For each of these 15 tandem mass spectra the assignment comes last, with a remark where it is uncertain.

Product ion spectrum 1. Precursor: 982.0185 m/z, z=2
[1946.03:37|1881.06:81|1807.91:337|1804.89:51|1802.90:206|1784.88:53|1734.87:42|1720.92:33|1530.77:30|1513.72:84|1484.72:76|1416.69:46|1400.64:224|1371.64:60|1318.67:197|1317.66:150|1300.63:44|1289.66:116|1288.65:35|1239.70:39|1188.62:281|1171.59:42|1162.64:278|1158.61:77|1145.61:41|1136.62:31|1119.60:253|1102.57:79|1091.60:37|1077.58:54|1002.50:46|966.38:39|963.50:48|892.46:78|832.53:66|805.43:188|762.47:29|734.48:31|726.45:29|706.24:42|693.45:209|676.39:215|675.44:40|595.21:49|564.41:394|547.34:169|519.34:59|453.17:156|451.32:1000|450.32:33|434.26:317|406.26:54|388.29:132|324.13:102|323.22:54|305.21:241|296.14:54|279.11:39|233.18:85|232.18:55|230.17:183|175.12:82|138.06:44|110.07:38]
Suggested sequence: [+304.2071]-EIEESARC[+47.9847]EIK[+304.2071]
Conf.: low, 40%
Neutral mass: 1962.022 Da
Peak labels:
305.21	cleaved tag
406.26	a1
434.26	b1
451.32	y1
519.34	a2
547.34	b2
564.41	y2
675.44	y3-H2O
676.39	b3
693.45	y3
805.43	b4
892.46	b5
963.50	b6
1091.60	a7
1102.57	b7-NH3
1119.60	b7
1158.61	y7
1416.69	y9

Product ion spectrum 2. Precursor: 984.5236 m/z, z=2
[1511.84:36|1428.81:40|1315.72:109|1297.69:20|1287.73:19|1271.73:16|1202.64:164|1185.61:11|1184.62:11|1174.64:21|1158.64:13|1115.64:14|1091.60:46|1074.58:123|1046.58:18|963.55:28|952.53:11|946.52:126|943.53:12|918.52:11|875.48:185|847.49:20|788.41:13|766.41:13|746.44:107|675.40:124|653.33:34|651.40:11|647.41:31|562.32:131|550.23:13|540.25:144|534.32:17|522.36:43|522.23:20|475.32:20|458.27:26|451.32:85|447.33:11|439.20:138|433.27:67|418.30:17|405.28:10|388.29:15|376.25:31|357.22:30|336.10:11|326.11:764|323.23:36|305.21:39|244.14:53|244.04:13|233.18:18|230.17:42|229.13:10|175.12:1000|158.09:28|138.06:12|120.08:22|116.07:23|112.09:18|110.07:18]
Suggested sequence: [+304.2071]-QEIAEAQQLITIC[+47.9847]R
Conf.: low, 40%
Neutral mass: 1967.033 Da
Peak labels:
112.09	Imm-R-NH3
158.09	y1-NH3
175.12	y1
305.21	cleaved tag
326.11	y2
405.28	a1
433.27	b1
439.20	y3
522.23	y4-H2O
534.32	a2
540.25	y4
562.32	b2
647.41	a3
653.33	y5
675.40	b3
746.44	b4
766.41	y6
847.49	a5
875.48	b5
918.52	a6
946.52	b6
1046.58	a7
1074.58	b7
1174.64	a8
1184.62	b8-H2O
1185.61	b8-NH3
1202.64	b8
1287.73	a9
1315.72	b9
1428.81	b10
1511.84	b11-H2O

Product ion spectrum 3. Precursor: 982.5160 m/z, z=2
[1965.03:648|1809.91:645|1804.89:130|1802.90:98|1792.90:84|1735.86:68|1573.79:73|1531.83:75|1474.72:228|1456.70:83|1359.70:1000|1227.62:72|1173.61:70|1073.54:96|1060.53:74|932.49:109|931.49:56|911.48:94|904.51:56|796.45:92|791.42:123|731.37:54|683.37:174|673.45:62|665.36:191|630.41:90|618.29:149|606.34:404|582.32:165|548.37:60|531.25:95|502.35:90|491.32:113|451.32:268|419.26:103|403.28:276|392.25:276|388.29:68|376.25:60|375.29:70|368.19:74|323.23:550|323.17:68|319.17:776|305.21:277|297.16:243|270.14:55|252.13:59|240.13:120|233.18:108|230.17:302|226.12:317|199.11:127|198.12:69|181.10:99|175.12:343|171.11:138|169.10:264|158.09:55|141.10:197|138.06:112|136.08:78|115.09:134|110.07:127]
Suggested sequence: [TMTpro]-SVN[Deamidated]GQIESLISPDGSR
Conf.: high, 98%
Modifications: a TMTpro tag on the N-terminus and deamidation on N3
From protein: Collagen alpha-1(III) chain (COL3A1, P02461)
Location: 1240-1255
Protein's organism: Homo sapiens
Neutral mass: 1963.017 Da
Order not fixed by the main ion series: G4-Q5, S8-L9, P12-D13, G14-S15
Peak labels:
158.09	y1-NH3
175.12	y1
305.21	cleaved tag
319.17	y3
392.25	b1
491.32	b2
531.25	y5
606.34	b3
618.29	y6
731.37	y7
791.42	b5
904.51	b6
931.49	y9
1060.53	y10
1173.61	y11
1456.70	y14-NH3

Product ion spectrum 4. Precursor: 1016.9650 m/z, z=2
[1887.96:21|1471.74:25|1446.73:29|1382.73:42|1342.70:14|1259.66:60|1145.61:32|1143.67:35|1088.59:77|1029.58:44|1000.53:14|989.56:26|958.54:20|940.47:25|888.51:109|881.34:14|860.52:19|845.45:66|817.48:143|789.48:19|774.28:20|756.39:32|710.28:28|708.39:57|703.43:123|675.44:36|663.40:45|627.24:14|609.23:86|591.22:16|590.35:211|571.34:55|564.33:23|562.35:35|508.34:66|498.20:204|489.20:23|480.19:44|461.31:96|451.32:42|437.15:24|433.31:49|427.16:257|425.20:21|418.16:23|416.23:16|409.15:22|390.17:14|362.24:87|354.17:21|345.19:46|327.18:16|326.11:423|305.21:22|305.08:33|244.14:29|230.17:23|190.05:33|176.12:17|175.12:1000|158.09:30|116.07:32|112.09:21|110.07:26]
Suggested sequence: [+304.2071]-GVEINAEAGNM[+15.9949]EATC[+47.9847]R
Conf.: low, 40%
Neutral mass: 2031.915 Da
Peak labels:
112.09	Imm-R-NH3
158.09	y1-NH3
175.12	y1
305.21	cleaved tag
326.11	y2
362.24	b1
409.15	y3-H2O
427.16	y3
433.31	a2
461.31	b2
480.19	y4-H2O
498.20	y4
562.35	a3
590.35	b3
609.23	y5-H2O
627.24	y5
675.44	a4
703.43	b4
710.28	y6-CH4SO
774.28	y6
789.48	a5
817.48	b5
860.52	a6
881.34	y8-CH4SO
888.51	b6
1000.53	b7-NH3
1088.59	b8
1145.61	b9
1259.66	b10
1342.70	b11-CH4SO
1471.74	b12-CH4SO

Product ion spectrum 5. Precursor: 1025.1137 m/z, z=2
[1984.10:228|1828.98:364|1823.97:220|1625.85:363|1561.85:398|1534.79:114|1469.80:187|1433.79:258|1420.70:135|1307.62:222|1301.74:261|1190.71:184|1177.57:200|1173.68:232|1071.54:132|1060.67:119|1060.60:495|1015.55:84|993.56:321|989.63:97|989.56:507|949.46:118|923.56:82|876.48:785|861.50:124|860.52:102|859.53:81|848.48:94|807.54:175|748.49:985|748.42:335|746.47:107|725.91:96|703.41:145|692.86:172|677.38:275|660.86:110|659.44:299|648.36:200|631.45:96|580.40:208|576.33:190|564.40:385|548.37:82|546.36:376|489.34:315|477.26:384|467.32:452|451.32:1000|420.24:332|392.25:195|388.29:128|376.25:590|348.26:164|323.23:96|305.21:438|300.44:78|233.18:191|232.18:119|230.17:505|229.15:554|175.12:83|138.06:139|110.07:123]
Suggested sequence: [TMTpro]-GDVTAQIALQP[Oxidation]ALK[TMTpro]
Conf.: medium, 70%
Neutral mass: 2048.213 Da
Peak labels:
305.21	cleaved tag
451.32	y1
477.26	b2
564.40	y2
576.33	b3
677.38	b4
748.42	b5
748.49	y4
848.48	a6
859.53	y5-NH3
876.48	b6
989.56	b7
989.63	y6
1060.60	b8
1060.67	y7
1173.68	b9
1301.74	b10

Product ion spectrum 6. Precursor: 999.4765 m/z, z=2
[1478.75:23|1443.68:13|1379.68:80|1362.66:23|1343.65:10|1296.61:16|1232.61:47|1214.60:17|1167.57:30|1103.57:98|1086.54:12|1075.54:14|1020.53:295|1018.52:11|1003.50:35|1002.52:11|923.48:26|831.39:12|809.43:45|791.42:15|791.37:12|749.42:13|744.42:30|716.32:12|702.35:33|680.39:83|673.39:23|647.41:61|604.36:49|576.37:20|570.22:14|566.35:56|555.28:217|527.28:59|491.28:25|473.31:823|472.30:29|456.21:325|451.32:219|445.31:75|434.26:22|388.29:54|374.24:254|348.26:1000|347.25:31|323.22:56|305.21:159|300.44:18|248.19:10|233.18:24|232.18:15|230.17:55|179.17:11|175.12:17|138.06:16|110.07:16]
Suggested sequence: [+304.2071]-C[+47.9847]VFEM[+15.9949]PNENDK[+304.2071]
Conf.: low, 40%
Neutral mass: 1996.938 Da
Peak labels:
305.21	cleaved tag
451.32	y1
456.21	b1
527.28	a2
555.28	b2
566.35	y2
570.22	internal PNEND
680.39	y3
702.35	b3
791.42	y4-H2O
809.43	y4
831.39	b4
923.48	y5
1002.52	y6-H2O
1003.50	y6-NH3
1020.53	y6
1103.57	y7-CH4SO
1167.57	y7
1232.61	y8-CH4SO
1296.61	y8
1379.68	y9-CH4SO
1443.68	y9
1478.75	y10-CH4SO

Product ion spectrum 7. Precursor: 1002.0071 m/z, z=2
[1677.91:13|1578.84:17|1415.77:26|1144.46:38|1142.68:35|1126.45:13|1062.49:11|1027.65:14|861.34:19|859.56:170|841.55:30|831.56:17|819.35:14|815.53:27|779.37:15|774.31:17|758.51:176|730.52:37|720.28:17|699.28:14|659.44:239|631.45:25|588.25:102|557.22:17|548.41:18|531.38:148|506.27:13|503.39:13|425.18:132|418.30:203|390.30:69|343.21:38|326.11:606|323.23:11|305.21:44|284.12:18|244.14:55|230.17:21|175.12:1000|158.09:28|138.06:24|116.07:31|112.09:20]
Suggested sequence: [+304.2071]-LLQVTPADSGEYVC[+47.9847]R
Conf.: low, 40%
Neutral mass: 2002.000 Da
Peak labels:
112.09	Imm-R-NH3
158.09	y1-NH3
175.12	y1
284.12	internal PAD
305.21	cleaved tag
326.11	y2
390.30	a1
418.30	b1
425.18	y3
503.39	a2
531.38	b2
557.22	internal PADSGE
588.25	y4
631.45	a3
659.44	b3
699.28	y5-H2O
730.52	a4
758.51	b4
774.31	y6
831.56	a5
841.55	b5-H2O
859.56	b5
861.34	y7
1027.65	b7
1126.45	y10-H2O
1142.68	b8
1144.46	y10
1415.77	b11
1578.84	b12
1677.91	b13

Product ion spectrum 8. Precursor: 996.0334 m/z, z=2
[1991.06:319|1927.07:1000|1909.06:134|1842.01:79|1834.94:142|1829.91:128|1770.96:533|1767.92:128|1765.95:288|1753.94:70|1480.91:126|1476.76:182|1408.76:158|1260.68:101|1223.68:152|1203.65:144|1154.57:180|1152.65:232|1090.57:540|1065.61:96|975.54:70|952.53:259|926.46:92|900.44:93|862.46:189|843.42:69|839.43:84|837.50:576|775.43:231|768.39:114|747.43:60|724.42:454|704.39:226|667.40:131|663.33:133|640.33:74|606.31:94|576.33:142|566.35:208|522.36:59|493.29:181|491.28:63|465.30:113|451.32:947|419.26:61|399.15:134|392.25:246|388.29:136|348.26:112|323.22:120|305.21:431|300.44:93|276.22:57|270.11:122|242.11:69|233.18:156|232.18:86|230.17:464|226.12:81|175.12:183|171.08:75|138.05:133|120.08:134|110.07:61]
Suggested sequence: [TMTpro]-STM[Oxidation]QASLDLGTDK[TMTpro]
Conf.: high, 99%
Modifications: a TMTpro tag on the N-terminus, oxidation on M3 and a TMTpro tag on K13
From protein: ATP-dependent RNA helicase DDX1 (DDX1, Q92499)
Location: 150-162
Protein's organism: Homo sapiens
Neutral mass: 1990.052 Da
Order not fixed by the main ion series: none
Peak labels:
305.21	cleaved tag
392.25	b1
451.32	y1
465.30	a2
493.29	b2
566.35	y2
576.33	b3-CH4SO
640.33	b3
667.40	y3
704.39	b4-CH4SO
724.42	y4
768.39	b4
775.43	b5-CH4SO
837.50	y5
839.43	b5
862.46	b6-CH4SO
926.46	b6
952.53	y6
975.54	b7-CH4SO
1065.61	y7
1090.57	b8-CH4SO
1152.65	y8
1154.57	b8
1203.65	b9-CH4SO
1223.68	y9
1260.68	b10-CH4SO
1476.76	b12-CH4SO
1991.06	precursor

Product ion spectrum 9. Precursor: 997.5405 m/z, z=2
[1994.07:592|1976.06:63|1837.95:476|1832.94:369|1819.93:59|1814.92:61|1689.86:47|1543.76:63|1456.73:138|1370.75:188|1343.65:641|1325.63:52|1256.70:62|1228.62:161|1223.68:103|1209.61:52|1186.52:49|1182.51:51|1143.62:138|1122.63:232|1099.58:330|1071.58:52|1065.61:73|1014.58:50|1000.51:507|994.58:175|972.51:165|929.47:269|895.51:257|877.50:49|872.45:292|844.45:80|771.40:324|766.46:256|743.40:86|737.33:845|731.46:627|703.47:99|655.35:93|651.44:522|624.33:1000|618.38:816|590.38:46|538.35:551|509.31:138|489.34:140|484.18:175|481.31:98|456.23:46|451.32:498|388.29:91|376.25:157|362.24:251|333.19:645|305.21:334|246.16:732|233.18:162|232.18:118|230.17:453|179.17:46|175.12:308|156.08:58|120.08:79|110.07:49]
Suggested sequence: [TMTpro]-GFDFTGAVEDISK[TMTpro]
Conf.: high, 99%
Modifications: a TMTpro tag on the N-terminus and a TMTpro tag on K13
From protein: Aspartate aminotransferase, mitochondrial (GOT2, P00505)
Location: 188-200
Protein's organism: Homo sapiens
Neutral mass: 1993.066 Da
Order not fixed by the main ion series: none
Peak labels:
120.08	Imm-F
305.21	cleaved tag
362.24	b1
451.32	y1
481.31	a2
509.31	b2
538.35	y2
624.33	b3
651.44	y3
743.40	a4
766.46	y4
771.40	b4
844.45	a5
872.45	b5
877.50	y5-H2O
895.51	y5
929.47	b6
972.51	a7
994.58	y6
1000.51	b7
1065.61	y7
1071.58	a8
1099.58	b8
1122.63	y8
1223.68	y9
1228.62	b9
1325.63	b10-H2O
1343.65	b10
1370.75	y10
1456.73	b11
1543.76	b12
1994.07	precursor

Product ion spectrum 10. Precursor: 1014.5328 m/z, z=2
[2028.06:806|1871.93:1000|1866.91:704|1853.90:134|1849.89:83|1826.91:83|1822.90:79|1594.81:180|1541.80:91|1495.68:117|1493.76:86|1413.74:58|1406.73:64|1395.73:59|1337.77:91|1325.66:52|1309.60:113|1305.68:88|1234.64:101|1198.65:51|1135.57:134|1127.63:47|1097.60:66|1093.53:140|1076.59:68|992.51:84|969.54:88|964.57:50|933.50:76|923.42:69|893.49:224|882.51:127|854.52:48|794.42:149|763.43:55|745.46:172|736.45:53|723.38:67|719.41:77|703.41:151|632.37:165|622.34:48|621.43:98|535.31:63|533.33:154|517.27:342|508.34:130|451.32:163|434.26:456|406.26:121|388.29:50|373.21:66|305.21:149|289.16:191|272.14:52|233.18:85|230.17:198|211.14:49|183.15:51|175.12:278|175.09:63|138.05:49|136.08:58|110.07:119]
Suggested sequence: [TMTpro]-ETSTAVW[Oxidation]TEVSATVAR
Conf.: fairly high, 90%
Modifications: a TMTpro tag on the N-terminus and oxidation on W7
From protein: Titin (TTN, Q8WZ42)
Location: 27538-27553
Protein's organism: Homo sapiens
Neutral mass: 2027.051 Da
Order not fixed by the main ion series: T8-E9, V10-A15
Peak labels:
175.12	y1
305.21	cleaved tag
406.26	a1
434.26	b1
535.31	b2
622.34	b3
703.41	y7
723.38	b4
794.42	b5
893.49	b6
933.50	y9
1135.57	y10
1234.64	y11
1305.68	y12
1325.66	b9
1406.73	y13
1493.76	y14
1594.81	y15
2028.06	precursor

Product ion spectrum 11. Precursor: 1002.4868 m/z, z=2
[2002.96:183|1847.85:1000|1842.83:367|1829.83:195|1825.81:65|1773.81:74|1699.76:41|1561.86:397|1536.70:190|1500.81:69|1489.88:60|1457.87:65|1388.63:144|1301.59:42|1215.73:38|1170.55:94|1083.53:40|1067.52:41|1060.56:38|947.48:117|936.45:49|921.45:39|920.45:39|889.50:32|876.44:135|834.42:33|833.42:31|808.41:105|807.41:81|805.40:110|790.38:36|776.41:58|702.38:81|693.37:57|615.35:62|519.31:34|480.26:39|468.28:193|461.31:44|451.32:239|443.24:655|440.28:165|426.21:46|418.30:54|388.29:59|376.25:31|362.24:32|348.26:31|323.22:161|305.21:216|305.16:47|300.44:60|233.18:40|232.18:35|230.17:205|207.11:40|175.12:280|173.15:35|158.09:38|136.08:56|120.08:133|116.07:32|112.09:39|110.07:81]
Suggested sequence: [TMTpro]-YFSMSFENNVASFR isolated at M+1
Conf.: high, 99%
Modifications: a TMTpro tag on the N-terminus
From protein: Titin (TTN, Q8WZ42)
Location: 6113-6126
Protein's organism: Homo sapiens
Neutral mass: 2002.959 Da (M+1 peak)
Order not fixed by the main ion series: N9-V10, A11-F13
Peak labels:
112.09	Imm-R-NH3
120.08	Imm-F
136.08	Imm-Y
158.09	y1-NH3
175.12	y1
305.16	y2-NH3
305.21	cleaved tag
440.28	a1
468.28	b1
480.26	y4
615.35	b2
693.37	y6
702.38	b3
790.38	y7-NH3
807.41	y7
808.41	y7 M+1
833.42	b4
834.42	b4 M+1
920.45	b5
921.45	b5 M+1
936.45	y8
1067.52	b6
1083.53	y9
1170.55	y10
1301.59	y11
1388.63	y12
2002.96	precursor

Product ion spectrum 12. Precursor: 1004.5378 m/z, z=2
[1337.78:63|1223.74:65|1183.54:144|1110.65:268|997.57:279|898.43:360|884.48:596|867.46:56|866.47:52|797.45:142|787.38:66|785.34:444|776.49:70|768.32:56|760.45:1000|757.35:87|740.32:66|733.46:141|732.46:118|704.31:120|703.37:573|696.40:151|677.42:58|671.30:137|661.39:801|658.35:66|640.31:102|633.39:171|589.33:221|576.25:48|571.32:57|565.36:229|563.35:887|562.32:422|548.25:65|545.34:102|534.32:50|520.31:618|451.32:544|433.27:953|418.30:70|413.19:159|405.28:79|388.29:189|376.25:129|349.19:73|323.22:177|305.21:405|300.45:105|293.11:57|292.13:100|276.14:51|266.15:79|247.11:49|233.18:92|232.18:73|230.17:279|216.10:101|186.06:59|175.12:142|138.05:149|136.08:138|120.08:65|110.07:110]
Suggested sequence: [+304.2071]-QSC[+47.9847]NILISTMNK[+304.2071]
Conf.: low, 40%
Neutral mass: 2007.061 Da
Peak labels:
305.21	cleaved tag
405.28	a1
433.27	b1
451.32	y1
520.31	b2
565.36	y2
671.30	b3
696.40	y3
757.35	a4
768.32	b4-NH3
785.34	b4
797.45	y4
866.47	y5-H2O
867.46	y5-NH3
884.48	y5
898.43	b5
997.57	y6
1110.65	y7
1223.74	y8
1337.78	y9

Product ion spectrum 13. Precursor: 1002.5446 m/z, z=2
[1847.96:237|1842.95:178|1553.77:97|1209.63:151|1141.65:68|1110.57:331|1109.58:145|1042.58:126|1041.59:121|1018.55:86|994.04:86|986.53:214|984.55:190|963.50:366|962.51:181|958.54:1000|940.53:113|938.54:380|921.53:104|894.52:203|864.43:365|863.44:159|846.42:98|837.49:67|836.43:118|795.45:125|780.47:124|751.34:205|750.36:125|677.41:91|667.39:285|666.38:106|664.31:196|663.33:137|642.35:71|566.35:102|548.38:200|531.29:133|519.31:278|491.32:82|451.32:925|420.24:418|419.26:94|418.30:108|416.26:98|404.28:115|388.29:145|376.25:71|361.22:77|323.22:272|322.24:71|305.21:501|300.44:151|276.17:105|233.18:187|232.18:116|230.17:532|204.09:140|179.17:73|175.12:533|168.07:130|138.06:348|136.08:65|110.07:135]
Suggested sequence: [TMTpro]-N[Deamidated]EDSLVFVQTDK[TMTpro]
Conf.: fairly high, 95%
Modifications: a TMTpro tag on the N-terminus, deamidation on N1 and a TMTpro tag on K12
From protein: Alpha-2-macroglobulin (A2M, P01023)
Location: 124-135
Protein's organism: Homo sapiens
Neutral mass: 2003.075 Da
Order not fixed by the main ion series: E2-D3, Q9-T10
Peak labels:
305.21	cleaved tag
420.24	b1
451.32	y1
566.35	y2
664.31	b3
751.34	b4
795.45	y4
836.43	a5
846.42	b5-H2O
864.43	b5
894.52	y5
963.50	b6
994.04	precursor-NH3 2+
1041.59	y6
1110.57	b7
1209.63	b8
1553.77	b11

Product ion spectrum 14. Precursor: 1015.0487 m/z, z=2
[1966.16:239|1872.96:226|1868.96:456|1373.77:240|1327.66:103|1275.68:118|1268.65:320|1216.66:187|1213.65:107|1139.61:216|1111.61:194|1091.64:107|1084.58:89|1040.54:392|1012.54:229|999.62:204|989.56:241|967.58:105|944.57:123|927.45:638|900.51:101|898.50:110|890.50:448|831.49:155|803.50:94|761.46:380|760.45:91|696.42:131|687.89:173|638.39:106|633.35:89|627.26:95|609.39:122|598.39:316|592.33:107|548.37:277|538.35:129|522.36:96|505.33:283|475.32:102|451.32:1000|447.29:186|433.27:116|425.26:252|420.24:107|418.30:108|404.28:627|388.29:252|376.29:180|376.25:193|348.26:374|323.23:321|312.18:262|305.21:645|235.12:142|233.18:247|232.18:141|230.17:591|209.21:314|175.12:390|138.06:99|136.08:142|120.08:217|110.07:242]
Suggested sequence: [+304.2071]-VTC[+47.9847]RDLVEYFK[+304.2071]
Conf.: low, 40%
Neutral mass: 2028.083 Da
Peak labels:
120.08	Imm-F
136.08	Imm-Y
305.21	cleaved tag
376.29	a1
404.28	b1
451.32	y1
505.33	b2
598.39	y2
761.46	y3
890.50	y4
927.45	b5
989.56	y5
1012.54	a6
1040.54	b6
1111.61	a7
1139.61	b7
1268.65	b8
1373.77	y8

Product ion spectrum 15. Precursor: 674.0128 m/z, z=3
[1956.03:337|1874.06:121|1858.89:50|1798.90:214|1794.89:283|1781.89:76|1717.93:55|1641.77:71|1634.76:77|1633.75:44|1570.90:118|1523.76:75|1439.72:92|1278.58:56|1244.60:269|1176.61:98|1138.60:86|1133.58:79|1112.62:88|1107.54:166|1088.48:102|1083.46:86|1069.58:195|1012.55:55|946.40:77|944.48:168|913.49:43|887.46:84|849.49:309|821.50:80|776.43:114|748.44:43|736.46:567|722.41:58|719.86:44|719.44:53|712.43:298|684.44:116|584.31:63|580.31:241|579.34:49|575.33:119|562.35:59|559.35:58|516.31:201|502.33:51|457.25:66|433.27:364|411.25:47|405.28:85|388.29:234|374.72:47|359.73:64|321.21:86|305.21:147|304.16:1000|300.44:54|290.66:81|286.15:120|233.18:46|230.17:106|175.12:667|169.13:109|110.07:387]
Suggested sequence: [+304.2071]-QM[+15.9949]PVHYGC[+47.9847]K[+304.2071]ER
Conf.: low, 40%
Neutral mass: 2019.017 Da
Peak labels:
110.07	Imm-H
175.12	y1
286.15	y2-H2O
304.16	y2
305.21	cleaved tag
359.73	y3-H2O 2+
405.28	a1
433.27	b1
457.25	b5 2+
516.31	b2-CH4SO
562.35	internal K[+304.2071]E
580.31	b2
584.31	internal C[+47.9847]K[+304.2071]
712.43	b4-CH4SO
719.44	y3-NH3
736.46	y3
748.44	a4
776.43	b4
849.49	b5-CH4SO
887.46	y4
913.49	b5
944.48	y5
1012.55	b6-CH4SO
1069.58	b7-CH4SO
1107.54	y6
1133.58	b7
1244.60	y7
1523.76	y10-CH4SO

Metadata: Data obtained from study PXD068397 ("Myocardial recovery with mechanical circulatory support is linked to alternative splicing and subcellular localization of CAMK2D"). Organism(s): Homo sapiens. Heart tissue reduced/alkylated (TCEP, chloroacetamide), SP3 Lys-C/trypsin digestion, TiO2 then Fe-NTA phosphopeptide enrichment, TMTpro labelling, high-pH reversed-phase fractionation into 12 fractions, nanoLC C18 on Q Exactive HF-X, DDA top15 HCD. Protease: trypsin. The measurements were made on Q Exactive HF-X. Fragment m/z values are singly charged equivalents where a charge could be assigned, and as recorded otherwise.